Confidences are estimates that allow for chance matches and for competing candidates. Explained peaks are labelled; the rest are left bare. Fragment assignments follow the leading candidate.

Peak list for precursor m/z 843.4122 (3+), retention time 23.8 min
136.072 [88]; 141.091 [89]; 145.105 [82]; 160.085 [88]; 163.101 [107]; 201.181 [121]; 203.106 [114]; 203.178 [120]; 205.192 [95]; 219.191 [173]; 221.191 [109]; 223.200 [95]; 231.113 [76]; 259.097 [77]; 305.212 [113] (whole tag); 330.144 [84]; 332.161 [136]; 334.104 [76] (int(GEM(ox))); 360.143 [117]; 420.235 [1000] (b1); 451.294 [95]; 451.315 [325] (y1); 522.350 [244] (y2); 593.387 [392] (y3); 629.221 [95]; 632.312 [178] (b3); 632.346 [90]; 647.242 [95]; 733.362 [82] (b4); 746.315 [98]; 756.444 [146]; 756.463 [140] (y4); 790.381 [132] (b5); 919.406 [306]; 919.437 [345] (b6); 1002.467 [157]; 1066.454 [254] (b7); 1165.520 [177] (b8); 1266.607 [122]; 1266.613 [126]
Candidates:
* (itraq8)-DPDTGEM(ox)VTFTEEYAAK(itraq8), 99%
Mass error: -4.0 ppm
Share of listed intensity explained: 53%
Backbone bonds with an ion: 11 of 16
Protein match: ABC transporter substrate-binding protein (TEU_08000, A0A097QUX1)
Observed mass: 2527.215 Da

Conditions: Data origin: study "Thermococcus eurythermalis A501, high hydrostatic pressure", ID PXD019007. This one is from Thermococcus eurythermalis. Sample conditions: strain: A501; material: cells; medium: Thermococcales rich medium; genome: CP008887-CP008888. Digestion: trypsin. Measurements were performed with TripleTOF 5600 as the instrument.